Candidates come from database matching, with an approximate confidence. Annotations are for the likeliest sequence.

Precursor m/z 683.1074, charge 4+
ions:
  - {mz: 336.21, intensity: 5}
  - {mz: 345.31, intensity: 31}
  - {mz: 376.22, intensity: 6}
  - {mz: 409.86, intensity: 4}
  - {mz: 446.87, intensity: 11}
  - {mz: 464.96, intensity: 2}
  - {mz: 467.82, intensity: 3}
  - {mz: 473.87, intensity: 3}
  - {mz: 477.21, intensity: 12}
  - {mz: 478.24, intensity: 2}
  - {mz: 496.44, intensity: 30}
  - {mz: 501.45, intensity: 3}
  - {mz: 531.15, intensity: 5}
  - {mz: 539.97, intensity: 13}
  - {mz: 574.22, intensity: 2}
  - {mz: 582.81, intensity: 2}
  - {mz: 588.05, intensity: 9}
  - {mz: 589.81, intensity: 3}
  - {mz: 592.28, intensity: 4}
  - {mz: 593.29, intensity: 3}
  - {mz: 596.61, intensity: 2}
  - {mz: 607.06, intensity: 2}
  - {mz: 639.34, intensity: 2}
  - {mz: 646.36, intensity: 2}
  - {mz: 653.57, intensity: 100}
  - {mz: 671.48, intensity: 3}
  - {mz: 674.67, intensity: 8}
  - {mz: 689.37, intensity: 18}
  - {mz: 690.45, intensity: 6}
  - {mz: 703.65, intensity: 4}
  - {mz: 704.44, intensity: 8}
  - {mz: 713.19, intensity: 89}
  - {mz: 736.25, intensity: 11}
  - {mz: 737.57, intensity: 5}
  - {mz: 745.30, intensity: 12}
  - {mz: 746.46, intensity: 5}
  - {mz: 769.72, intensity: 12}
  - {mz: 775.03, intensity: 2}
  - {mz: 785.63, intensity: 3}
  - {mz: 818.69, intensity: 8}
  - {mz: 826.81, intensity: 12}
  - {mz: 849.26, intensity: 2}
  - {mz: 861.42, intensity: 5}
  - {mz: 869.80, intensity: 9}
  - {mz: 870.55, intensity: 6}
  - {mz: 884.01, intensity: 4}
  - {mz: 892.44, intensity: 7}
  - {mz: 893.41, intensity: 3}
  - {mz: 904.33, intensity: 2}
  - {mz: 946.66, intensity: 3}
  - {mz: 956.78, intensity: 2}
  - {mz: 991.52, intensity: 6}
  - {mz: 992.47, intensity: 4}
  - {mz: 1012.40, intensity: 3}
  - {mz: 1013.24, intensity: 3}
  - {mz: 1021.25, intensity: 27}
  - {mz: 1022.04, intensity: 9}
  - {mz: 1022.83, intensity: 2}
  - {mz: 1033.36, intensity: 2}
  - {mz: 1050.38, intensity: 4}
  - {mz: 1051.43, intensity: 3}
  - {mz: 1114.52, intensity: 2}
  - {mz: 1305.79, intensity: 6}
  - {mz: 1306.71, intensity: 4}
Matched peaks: 345.31 = b1 or y4^2, 376.22 = y1, 446.87 = b6^2, 477.21 = y2, 478.24 = y2 13C, 496.44 = b7^2, 592.28 = y3, 646.36 = b4, 653.57 = b10^2, 689.37 = y4, 690.45 = y4 13C, 713.19 = y10^2, 745.30 = b5, 746.46 = b5 13C, 769.72 = y11^2, 826.81 = b13^2 or y12^2, 869.80 = y13^2, 946.66 = y6, 991.52 = b7, 992.47 = b7 13C, 1021.25 = b16^2, 1305.79 = b10, 1306.71 = b10 13C
Proposed sequence: [TMT6plex]-DSITVFVSNLPYSMQEPDTK[TMT6plex]
ID confidence: near certain
Modified residues: a TMT 6/10/11-plex tag on the N-terminus and a TMT 6/10/11-plex tag on K20; Intensity explained: 70%; Backbone bonds with an ion: 11 of 19; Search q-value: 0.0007; Protein: Spliceosome associated factor 3, U4/U6 recycling protein (SART3, Q15020)

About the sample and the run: organism=Homo sapiens. Sample conditions: material: nuclear lysate; extract: streptavidin enrichment of biotin-tagged chromatin proteins. Proteolysis: trypsin. Peptides were fragmented with CID and the spectra were recorded on LTQ Orbitrap. MS2 resolution: low (0.5 m/z tolerance).